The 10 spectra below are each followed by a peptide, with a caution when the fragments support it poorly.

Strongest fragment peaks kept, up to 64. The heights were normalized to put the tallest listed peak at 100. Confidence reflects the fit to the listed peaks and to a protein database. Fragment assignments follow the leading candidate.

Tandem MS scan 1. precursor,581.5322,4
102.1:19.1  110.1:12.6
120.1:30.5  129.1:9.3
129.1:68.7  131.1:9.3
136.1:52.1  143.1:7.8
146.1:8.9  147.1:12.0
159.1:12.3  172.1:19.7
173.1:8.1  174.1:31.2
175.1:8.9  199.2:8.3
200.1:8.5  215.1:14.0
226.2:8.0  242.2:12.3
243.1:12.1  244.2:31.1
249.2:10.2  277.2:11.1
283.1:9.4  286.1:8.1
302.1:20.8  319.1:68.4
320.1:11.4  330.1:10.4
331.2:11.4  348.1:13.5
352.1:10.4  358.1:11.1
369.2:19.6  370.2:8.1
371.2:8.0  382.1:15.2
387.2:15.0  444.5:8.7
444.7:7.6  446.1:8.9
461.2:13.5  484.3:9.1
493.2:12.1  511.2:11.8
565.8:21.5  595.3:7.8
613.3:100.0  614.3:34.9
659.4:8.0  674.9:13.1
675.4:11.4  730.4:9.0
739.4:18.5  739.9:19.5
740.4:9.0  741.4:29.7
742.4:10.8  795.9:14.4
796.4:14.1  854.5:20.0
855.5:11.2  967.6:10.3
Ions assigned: no ion series assigned
Top candidate: unassigned
Measured neutral mass: 2322.100 Da

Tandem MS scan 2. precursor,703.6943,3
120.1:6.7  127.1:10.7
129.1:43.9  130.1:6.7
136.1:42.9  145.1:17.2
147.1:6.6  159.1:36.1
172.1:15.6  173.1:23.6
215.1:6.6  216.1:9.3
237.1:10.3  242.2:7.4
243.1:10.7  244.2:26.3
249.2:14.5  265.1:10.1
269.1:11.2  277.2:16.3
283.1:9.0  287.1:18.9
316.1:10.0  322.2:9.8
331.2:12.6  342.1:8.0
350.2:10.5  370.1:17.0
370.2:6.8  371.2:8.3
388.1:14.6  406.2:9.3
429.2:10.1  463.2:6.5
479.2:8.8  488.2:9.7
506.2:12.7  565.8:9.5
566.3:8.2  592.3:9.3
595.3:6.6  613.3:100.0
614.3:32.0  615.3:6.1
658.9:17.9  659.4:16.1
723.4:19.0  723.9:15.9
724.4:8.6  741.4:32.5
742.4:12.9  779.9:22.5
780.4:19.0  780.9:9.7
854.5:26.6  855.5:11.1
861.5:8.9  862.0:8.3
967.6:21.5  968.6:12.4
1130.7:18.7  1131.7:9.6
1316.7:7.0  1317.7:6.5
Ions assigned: no ion series assigned
Top candidate: no confident match
Measured neutral mass: 2108.061 Da

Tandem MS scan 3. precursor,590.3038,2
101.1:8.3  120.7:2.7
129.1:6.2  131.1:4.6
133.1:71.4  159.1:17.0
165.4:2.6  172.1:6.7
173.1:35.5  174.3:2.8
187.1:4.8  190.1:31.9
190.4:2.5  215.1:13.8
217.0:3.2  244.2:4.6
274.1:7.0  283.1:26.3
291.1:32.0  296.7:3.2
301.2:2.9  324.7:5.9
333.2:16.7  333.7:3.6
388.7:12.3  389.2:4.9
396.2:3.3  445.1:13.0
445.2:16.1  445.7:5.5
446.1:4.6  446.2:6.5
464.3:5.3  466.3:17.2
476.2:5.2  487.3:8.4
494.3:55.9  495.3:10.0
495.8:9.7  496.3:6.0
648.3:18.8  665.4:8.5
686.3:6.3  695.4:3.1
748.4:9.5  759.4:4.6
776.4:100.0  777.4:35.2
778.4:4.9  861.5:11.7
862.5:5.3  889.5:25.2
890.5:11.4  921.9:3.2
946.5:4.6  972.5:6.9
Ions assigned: no ion series assigned
Top candidate: no reliable match
Measured neutral mass: 1178.593 Da

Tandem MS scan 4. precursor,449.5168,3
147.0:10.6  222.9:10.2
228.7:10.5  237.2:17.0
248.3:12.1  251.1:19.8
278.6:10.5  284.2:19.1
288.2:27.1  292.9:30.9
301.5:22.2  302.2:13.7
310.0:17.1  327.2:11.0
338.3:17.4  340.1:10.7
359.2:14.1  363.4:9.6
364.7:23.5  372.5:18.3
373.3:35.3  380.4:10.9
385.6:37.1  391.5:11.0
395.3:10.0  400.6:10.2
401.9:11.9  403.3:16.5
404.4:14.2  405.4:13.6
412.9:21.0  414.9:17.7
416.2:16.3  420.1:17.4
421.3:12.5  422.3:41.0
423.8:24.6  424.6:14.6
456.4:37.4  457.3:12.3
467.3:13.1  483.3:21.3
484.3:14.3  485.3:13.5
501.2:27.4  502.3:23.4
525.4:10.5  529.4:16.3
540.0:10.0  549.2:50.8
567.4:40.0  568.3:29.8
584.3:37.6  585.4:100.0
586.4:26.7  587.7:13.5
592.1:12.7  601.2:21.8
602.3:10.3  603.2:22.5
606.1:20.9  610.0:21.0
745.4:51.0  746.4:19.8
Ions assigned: no ion series assigned
Top candidate: not identified
Measured neutral mass: 1345.529 Da

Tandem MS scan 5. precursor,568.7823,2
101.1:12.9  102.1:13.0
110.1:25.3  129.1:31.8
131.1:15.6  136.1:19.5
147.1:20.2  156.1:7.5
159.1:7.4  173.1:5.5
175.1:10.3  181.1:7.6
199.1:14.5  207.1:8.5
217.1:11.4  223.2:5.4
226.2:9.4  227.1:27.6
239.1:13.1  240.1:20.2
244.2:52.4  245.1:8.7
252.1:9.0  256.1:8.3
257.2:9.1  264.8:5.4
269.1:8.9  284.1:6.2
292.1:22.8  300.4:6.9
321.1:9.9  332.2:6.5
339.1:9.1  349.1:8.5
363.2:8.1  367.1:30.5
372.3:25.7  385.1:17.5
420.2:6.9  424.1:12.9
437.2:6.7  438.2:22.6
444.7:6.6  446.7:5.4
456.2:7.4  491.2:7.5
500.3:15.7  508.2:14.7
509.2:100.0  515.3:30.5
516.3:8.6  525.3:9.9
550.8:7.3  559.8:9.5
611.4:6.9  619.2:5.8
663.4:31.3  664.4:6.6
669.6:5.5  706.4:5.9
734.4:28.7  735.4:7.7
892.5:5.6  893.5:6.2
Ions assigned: no ion series assigned
Top candidate: unidentified
Measured neutral mass: 1135.550 Da

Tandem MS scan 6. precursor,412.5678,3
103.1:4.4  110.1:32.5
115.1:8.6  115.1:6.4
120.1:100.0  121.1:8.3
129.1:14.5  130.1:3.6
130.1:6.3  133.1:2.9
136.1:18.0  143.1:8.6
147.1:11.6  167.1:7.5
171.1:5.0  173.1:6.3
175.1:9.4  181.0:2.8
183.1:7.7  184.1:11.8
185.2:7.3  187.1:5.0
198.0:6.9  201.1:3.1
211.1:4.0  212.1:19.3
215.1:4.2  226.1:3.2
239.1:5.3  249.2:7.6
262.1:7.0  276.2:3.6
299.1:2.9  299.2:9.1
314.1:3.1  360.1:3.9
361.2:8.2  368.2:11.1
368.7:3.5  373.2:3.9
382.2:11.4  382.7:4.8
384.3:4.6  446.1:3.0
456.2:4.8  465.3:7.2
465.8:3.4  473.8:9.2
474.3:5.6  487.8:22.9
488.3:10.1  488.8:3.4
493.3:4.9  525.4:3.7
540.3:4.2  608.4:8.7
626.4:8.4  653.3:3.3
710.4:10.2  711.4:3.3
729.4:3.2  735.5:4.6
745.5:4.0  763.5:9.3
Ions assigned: [(120.1, "immonium F"), (110.1, "immonium H"), (487.8, "b8^2"), (129.1, "y1-H2O"), (147.1, "y1"), (382.2, "b7-H3PO4^2 or y7-H3PO4^2"), (763.5, "y7-H3PO4 or b7-H3PO4"), (540.3, "b4"), (653.3, "b5"), (226.1, "b2")]
Top candidate: KPFS(ph)LHALIK picked at isotope +2
Reliability: 0.95
Explained intensity: 38%
Measured neutral mass: 1234.682 Da (M+2 peak)
Residues whose order the peaks leave open: K1-P2, F3-S4, H6-L8

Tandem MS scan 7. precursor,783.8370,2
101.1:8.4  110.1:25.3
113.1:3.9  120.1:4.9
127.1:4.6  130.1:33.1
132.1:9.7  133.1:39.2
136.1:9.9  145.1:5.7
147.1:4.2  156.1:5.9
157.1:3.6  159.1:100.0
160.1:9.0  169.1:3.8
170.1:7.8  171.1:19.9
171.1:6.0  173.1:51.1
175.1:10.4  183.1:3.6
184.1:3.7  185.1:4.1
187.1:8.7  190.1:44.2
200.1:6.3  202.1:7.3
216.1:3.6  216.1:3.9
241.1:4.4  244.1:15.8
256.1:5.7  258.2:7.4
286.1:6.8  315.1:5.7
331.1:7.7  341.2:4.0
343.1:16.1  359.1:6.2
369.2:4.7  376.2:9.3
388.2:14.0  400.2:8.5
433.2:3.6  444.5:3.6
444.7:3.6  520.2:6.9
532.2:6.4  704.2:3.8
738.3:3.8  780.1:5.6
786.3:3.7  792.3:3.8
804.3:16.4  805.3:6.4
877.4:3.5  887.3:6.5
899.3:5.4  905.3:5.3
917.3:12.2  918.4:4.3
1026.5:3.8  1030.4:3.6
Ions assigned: no ion series assigned
Top candidate: unassigned
Measured neutral mass: 1565.659 Da

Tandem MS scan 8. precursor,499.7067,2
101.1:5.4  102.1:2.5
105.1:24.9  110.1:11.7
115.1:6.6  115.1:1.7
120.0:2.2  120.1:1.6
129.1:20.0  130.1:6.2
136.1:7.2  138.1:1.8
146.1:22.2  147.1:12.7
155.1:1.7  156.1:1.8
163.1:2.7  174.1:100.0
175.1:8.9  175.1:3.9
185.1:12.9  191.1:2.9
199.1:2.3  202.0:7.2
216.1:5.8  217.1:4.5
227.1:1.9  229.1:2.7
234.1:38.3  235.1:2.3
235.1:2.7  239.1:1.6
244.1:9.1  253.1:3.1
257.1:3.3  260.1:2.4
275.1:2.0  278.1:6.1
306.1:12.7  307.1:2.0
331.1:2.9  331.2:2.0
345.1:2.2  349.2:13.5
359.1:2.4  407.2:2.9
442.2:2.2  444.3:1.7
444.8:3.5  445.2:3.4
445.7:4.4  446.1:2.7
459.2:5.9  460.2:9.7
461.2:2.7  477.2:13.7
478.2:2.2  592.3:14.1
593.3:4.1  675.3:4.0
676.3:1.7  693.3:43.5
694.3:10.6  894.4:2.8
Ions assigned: no ion series assigned
Top candidate: unknown
Measured neutral mass: 997.399 Da

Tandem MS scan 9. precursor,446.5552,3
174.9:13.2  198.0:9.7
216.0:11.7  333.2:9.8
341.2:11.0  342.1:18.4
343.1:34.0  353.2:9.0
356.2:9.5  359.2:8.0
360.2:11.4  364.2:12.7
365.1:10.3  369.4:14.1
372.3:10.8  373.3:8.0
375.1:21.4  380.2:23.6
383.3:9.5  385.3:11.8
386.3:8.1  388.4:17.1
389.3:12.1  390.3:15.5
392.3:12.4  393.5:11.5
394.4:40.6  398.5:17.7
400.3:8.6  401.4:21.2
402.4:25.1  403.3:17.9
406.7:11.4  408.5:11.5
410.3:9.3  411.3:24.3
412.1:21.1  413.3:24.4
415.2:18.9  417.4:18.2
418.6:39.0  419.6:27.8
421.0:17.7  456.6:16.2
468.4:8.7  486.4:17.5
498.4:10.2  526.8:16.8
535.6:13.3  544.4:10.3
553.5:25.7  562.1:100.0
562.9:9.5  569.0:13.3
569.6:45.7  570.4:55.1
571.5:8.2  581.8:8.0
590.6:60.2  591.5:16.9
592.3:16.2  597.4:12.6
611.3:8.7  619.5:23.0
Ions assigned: [(570.4, "b4"), (343.1, "y3-H3PO4"), (342.1, "y2"), (385.3, "b2"), (571.5, "b4 13C")]
Top candidate: (ac)-VY(ph)KGVLLVS(ph)R picked at isotope +2
Reliability: 0.99
Explained intensity: 11%
Measured neutral mass: 1336.644 Da (M+2 peak)
Residues whose order the peaks leave open: V1-Y2, K3-G4, V5-V8, S9-R10

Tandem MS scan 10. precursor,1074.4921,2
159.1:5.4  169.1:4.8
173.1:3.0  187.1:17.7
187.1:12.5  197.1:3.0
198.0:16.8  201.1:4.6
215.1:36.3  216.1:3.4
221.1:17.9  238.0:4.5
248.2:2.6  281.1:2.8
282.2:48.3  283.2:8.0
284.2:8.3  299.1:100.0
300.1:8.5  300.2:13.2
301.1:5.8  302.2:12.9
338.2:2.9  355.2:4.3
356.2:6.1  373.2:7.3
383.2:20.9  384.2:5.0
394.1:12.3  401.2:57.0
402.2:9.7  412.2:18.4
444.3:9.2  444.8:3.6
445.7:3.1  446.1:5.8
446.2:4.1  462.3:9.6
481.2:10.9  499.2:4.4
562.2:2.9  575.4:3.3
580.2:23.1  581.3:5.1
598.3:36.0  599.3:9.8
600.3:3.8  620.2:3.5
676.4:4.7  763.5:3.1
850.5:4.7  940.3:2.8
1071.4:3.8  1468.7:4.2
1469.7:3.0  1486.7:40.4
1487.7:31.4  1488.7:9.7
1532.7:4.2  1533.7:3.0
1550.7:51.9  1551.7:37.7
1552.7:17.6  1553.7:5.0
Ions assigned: no ion series assigned
Top candidate: unknown
Measured neutral mass: 2146.970 Da

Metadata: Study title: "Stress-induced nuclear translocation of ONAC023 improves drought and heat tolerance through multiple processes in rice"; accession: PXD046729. Sample species: Oryza sativa. The instrument was LTQ Orbitrap Velos. Fragment m/z values are accurate only to about 0.5.